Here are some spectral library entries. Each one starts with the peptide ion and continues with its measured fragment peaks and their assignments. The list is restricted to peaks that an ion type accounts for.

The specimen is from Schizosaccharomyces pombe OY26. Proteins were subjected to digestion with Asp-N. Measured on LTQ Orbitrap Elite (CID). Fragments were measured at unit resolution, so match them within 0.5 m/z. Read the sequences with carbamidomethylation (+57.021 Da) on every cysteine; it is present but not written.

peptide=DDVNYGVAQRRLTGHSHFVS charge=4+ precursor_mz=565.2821
718.73 0.25 "b(19)^3+"
676.95 1.00 "y(18)^3+"
670.83 0.08 "y(18)-H2O^3+"
647.24 0.02 "b(6)-NH3"
643.94 0.91 "y(17)^3+"
605.83 0.21 "y(16)^3+"
570.93 0.03 "y(10)^2+"
330.24 0.03 "b(3)"
230.98 0.05 "b(2)"
ID confidence: confident

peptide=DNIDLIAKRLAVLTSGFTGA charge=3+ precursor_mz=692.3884
994.03 0.89 "b(19)^2+"
956.46 0.53 "b(18)-H2O^2+ or b(18)-NH3^2+"
867.33 0.32 "y(17)^2+"
852.48 0.08 "y(9)"
841.46 1.00 "b(16)^2+"
769.04 0.39 "b(14)^2+"
754.35 0.11 "y(8) M+1"
753.39 0.20 "y(8)"
662.06 0.63 "b(12)^2+"
561.23 0.62 "b(16)^3+"
458.23 0.08 "b(4)"
248.25 0.20 "y(3)"
ID confidence: confident

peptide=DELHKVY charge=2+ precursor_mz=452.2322
722.35 1.00 "b(6)"
704.33 0.22 "b(6)-H2O"
660.44 0.24 "y(5) M+1"
659.42 0.50 "y(5)"
624.51 0.15 "b(5) M+1"
623.33 0.47 "b(5)"
547.37 0.27 "y(4) M+1"
546.31 0.98 "y(4)"
410.14 0.13 "y(3) M+1"
409.25 0.59 "y(3)"
394.93 0.31 "y(6)^2+"
358.21 0.10 "b(3)"
281.05 0.28 "y(2)"
245.02 0.77 "b(2)"
217.05 0.58 "a(2)"
182.01 0.66 "y(1)"
ID confidence: confident

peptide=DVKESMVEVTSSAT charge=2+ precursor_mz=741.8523
1292.64 0.12 "b(12)"
1118.43 0.46 "b(10)"
1018.40 0.33 "b(9) M+1"
1017.40 0.91 "b(9)"
924.28 0.14 "y(9)"
918.34 0.47 "b(8)"
793.29 0.23 "y(8)"
790.27 0.26 "b(7) M+1"
789.20 1.00 "b(7)"
771.23 0.18 "b(7)-H2O"
695.34 0.26 "y(7) M+1"
694.26 0.48 "y(7)"
690.24 0.27 "b(6)"
673.29 0.78 "b(6)-NH3 or b(13)-H2O^2+"
625.90 0.62 "y(12)-H2O^2+"
466.24 0.24 "y(5)"
448.14 0.34 "y(5)-H2O"
347.04 0.18 "y(4)-H2O"
ID confidence: confident

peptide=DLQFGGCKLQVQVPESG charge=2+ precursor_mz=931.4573
1473.74 1.00 "b(13)"
1375.71 0.12 "b(12) M+1"
1374.70 0.13 "b(12)"
1247.60 0.17 "b(11) M+1"
1246.78 0.27 "b(11)"
1148.65 0.11 "b(10) M+1"
1147.55 0.14 "b(10)"
1020.63 0.05 "b(9) M+1"
1019.51 0.08 "b(9)"
737.66 0.26 "b(13)^2+"
716.44 0.04 "y(7) M+1"
715.28 0.08 "y(7)"
616.19 0.04 "y(6)"
598.38 0.06 "y(6)-H2O"
489.49 0.02 "y(5) M+1"
488.34 0.08 "y(5)"
390.23 0.12 "y(4) M+1"
389.11 0.91 "y(4)"
371.07 0.06 "y(4)-H2O"
ID confidence: confident